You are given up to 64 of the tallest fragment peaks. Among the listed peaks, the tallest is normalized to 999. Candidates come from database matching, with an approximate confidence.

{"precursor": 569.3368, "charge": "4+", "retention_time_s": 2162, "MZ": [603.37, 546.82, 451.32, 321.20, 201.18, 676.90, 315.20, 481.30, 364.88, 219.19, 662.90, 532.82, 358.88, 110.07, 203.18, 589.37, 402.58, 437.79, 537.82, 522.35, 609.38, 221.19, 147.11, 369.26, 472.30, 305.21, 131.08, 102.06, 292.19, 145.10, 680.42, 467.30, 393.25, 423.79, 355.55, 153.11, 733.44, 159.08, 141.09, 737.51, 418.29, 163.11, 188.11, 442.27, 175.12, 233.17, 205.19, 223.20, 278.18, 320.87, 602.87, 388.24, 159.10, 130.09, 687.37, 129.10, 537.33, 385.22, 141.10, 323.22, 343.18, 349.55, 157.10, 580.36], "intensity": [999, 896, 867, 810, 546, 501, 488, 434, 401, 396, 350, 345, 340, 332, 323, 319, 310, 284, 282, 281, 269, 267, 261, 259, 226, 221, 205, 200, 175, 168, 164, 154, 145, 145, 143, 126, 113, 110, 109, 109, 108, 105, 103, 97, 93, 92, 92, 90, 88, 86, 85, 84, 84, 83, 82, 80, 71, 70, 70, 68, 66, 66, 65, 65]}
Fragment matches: E immonium (102.06), H immonium (110.07), AS-CO internal (131.08), AS internal (159.08), b2³⁺ (292.19), tag ion (305.21), b3³⁺ (321.20), b4³⁺ (364.88), b1²⁺ (369.26), b5³⁺ (402.58), b2²⁺ (437.79), y1 (451.32), b3-H2O²⁺ (472.30), b3²⁺ (481.30), y2 (522.35), b4-H2O²⁺ (537.82), b4²⁺ (546.82), b5²⁺ (603.37), y3 (609.38), b6²⁺ (676.90), y4 (680.42), b7²⁺ (733.44), b1 (737.51)
Best hit: (itraq8)-K(itraq8)HSMLFIEASAK(itraq8) (prob. 99%)
Modifications: an iTRAQ 8-plex tag on the N-terminus, an iTRAQ 8-plex tag on K1 and an iTRAQ 8-plex tag on K12; Theoretical neutral mass: 2273.3334 Da; Matched intensity: 56%; Neutral mass: 2273.318 Da

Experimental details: Biological source: Capra hircus. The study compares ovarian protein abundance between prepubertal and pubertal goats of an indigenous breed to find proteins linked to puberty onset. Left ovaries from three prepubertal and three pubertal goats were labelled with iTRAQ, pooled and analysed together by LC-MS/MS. Sample conditions: strain: Anhui white goat; material: ovary; itraq mix: prepubertal and pubertal ovaries. The digestion used trypsin. Instrument: Q Exactive HF.